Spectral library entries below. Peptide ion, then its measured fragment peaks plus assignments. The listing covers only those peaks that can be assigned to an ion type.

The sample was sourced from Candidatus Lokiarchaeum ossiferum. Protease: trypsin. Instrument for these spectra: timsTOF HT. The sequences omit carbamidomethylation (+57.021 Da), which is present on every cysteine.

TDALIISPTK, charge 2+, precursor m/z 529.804
288.118  31 (b3)
345.212  38 (y3)
401.203  16 (b4)
432.243  51 (y4)
514.286  19 (b5)
545.332  63 (y5)
658.413  100 (y6)
771.501  49 (y7)
842.529  9 (y8)
Assignment confidence: 99%

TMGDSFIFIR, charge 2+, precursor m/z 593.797
405.139  3 (b4)
435.272  11 (y3)
548.357  15 (y4)
584.799  1 (precursor-H2O++)
639.243  2 (b6)
695.424  14 (y5)
782.458  24 (y6)
897.484  18 (y7)
936.488  3 (y8-H2O)
954.503  100 (y8)
1085.549  2 (y9)
Assignment confidence: 99%